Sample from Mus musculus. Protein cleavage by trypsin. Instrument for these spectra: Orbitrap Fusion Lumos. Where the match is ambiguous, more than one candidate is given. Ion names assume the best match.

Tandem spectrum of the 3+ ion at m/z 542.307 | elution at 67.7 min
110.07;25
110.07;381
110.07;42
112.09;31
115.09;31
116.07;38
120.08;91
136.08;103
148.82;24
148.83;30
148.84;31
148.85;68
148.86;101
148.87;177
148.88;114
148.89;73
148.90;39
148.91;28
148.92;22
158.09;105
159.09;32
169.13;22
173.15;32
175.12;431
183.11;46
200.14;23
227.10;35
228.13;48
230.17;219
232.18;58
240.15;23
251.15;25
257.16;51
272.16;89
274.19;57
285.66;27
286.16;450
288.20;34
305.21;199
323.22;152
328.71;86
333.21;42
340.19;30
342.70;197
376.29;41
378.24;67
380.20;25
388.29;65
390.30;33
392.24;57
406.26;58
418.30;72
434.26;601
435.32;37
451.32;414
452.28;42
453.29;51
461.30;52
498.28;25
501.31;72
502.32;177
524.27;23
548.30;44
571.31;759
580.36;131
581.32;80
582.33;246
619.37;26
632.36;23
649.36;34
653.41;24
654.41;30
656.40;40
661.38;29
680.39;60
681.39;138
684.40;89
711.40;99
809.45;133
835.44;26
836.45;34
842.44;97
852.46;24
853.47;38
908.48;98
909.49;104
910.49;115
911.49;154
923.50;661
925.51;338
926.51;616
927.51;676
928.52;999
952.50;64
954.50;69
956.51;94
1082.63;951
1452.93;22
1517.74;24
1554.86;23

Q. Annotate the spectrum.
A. 451.32 = y1+, 580.36 = y2+, 711.40 = y3+, 842.44 = y4+, 434.26 = b1+, 571.31 = b2+, 286.16 = b2++, 684.40 = b3+, 342.70 = b3++, 392.24 = b4++, 923.50 = y5-H2O+, 406.26 = a1+, 656.40 = a3+, 110.07 = immonium H, 305.21 = whole tag

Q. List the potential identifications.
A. [+304.2071]-EHLVMMEK[+304.2071] 0.99

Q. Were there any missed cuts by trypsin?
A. The peptide contains none.

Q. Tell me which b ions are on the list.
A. b1, b2, b3 and b4.

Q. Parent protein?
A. Dual specificity protein kinase CLK3 (Clk3, O35492), residues 381 to 388.